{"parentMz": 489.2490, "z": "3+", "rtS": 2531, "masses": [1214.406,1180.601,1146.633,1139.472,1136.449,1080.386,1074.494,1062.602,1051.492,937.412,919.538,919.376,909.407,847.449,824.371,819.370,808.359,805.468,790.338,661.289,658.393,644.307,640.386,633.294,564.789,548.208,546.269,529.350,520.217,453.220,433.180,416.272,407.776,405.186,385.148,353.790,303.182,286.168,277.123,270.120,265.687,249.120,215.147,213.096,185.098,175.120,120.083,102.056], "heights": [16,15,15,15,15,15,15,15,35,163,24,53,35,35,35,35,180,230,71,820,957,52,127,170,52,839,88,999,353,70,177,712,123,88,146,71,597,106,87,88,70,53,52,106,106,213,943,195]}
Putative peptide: DPDGYIFELIQR, probability 99%
Chemical formula: C67H100N16O21; Theoretical neutral mass: 1464.7249 Da; Cleavages seen: 7 of 11; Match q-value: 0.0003; Organism: Cucumis melo
Annotation:
  175.120 y1
  303.182 y2
  416.272 y3
  529.350 y4
  658.393 y5
  805.468 y6
  548.208 b5
  661.289 b6
  808.359 b7
  937.412 b8
  640.386 y5-18
  790.338 b7-18
  633.294 a6
  909.407 a8
  277.123 internal FE
  102.056 imm E
  120.083 imm F

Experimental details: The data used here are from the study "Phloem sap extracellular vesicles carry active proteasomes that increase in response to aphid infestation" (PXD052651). The sample comes from Cucumis melo var. momordica. Protease used: trypsin. These spectra were measured on TripleTOF 5600.